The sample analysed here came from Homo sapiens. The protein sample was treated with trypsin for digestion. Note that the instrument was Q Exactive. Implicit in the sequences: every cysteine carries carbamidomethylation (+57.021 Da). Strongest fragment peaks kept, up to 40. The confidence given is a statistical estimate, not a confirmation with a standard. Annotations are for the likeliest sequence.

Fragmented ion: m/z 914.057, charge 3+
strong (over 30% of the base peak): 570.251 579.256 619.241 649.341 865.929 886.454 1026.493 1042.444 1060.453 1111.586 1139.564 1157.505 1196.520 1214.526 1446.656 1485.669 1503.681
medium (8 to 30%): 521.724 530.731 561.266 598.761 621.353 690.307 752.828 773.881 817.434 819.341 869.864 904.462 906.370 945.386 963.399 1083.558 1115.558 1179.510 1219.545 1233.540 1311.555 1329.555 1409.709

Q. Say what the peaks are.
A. y10 = 1060.45, y10-H2O = 1042.44, y11++ = 579.26, y12 = 1214.53, y11-H2O++ = 570.25, y12-H2O = 1196.52, y11 = 1157.51, b11-H2O = 886.45, b18-H3PO4 = 1485.67, b8 = 649.34, y9-H2O = 945.39, y9 = 963.40, y13 = 1329.56, b11 = 904.46, y7 = 819.34, b10 = 817.43, y6 = 690.31, y18-H3PO4++ = 869.86, y8 = 906.37, y10-H2O++ = 521.72, y25-H3PO4++ = 1179.51, y5 = 561.27, y12-H2O++ = 598.76, y10++ = 530.73, b14 = 1115.56

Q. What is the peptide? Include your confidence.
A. AAAAGLGHPASPGGS[+79.9663]EDGPPGSEEEDAAR
Match probability: 95%
Alternative assignments: none